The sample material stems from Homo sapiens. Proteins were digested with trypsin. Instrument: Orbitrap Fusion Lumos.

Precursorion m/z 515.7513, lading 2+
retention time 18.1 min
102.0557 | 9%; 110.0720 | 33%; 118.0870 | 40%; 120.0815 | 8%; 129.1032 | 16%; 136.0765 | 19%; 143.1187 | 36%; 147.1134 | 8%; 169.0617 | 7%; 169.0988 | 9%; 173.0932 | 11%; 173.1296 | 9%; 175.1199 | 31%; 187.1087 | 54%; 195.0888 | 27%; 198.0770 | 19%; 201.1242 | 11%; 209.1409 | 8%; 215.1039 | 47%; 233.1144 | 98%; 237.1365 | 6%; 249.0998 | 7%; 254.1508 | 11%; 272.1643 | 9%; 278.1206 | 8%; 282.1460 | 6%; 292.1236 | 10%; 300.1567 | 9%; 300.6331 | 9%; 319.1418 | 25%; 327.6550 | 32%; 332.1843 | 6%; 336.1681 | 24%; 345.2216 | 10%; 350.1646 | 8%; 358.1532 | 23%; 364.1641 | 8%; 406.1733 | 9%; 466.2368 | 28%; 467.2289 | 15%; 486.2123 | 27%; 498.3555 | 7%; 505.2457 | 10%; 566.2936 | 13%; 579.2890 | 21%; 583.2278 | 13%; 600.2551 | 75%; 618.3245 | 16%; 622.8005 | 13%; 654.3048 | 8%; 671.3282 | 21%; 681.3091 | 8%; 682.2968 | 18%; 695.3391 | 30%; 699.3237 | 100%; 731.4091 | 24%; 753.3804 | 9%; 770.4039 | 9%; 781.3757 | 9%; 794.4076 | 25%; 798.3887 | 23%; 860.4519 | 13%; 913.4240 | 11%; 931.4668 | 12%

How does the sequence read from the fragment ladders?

The precursor m/z of 515.7513 at charge 2+ translates to a neutral mass of 1029.488 Da.

y series (read from the C-terminus; start 19.018, water plus a proton):
y1 118.0870: +99.0692 = V
y2 233.1144: +115.0274 = D
y3 332.1843: +99.0699 = V
Last y ion to MH+: 698.31 = a gap that this step does not resolve

Beginning at a proton (1.007), read the b ions from the N-terminus:
b2 195.0888: +194.0815 = a gap, perhaps G + H
b3 358.1532: +163.0644 = Y
b4 486.2123: +128.0591 = Q
b5 600.2551: +114.0428 = N
b6 699.3237: +99.0686 = V
b7 798.3887: +99.0650 = V
b8 913.4240: +115.0353 = D
Last b -> MH+ - H2O (whole peptide): 99.06 = V

So far the sequence reads <gap 194.0815>YQNVVDV, with masses in place of the unread parts.

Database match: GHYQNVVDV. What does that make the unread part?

GH weighs 194.080, for the gap of 194.0815.
The whole peptide comes to 1029.488 Da, against 1029.488 measured.

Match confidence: 99%
Fragment assignments: 110.07 imm H, 118.09 y1, 136.08 imm Y, 195.09 b2, 215.10 y2-H2O, 233.11 y2, 300.63 b5++, 332.18 y3, 350.16 b6++, 358.15 b3, 406.17 internal YQN, 486.21 b4, 505.25 internal YQNV, 583.23 b5-NH3, 600.26 b5, 671.33 a6, 681.31 b6-H2O, 682.30 b6-NH3, 699.32 b6, 770.40 a7, 781.38 b7-NH3, 798.39 b7, 913.42 b8